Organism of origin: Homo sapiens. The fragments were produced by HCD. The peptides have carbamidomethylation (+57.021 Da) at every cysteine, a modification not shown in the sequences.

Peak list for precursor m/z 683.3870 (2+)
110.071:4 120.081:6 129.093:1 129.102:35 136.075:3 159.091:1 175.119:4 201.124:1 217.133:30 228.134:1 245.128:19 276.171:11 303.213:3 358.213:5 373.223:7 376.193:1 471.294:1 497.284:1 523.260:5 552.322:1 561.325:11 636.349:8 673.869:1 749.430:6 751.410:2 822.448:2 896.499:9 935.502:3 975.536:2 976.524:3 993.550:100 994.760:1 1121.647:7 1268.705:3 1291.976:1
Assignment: PFKPFIIFSNR
How sure: very high
Modifications: none
Elemental formula: C68H100N16O14
Theoretical neutral mass: 1364.7605 Da
Precursor mass error: -0.8 ppm
Matched intensity: 80%
Bonds covered: 9 of 10
Source protein: Prolow-density lipoprotein receptor-related protein 1 (LRP1, Q07954)
Taxon: Homo sapiens
Stretches of unproven order: S9-N10
Ion assignments: 120.081 (immonium F); 175.119 (y1); 217.133 (a2); 245.128 (b2); 276.171 (internal-FK); 358.213 (internal-PFI); 373.223 (b3); 376.193 (y3); 471.294 (internal-PFII); 497.284 (y8++); 523.260 (y4); 552.322 (y9-H2O++); 561.325 (y9++); 636.349 (y5); 749.430 (y6); 896.499 (y7); 975.536 (y8-H2O); 976.524 (y8-NH3); 993.550 (y8); 1121.647 (y9); 1268.705 (y10)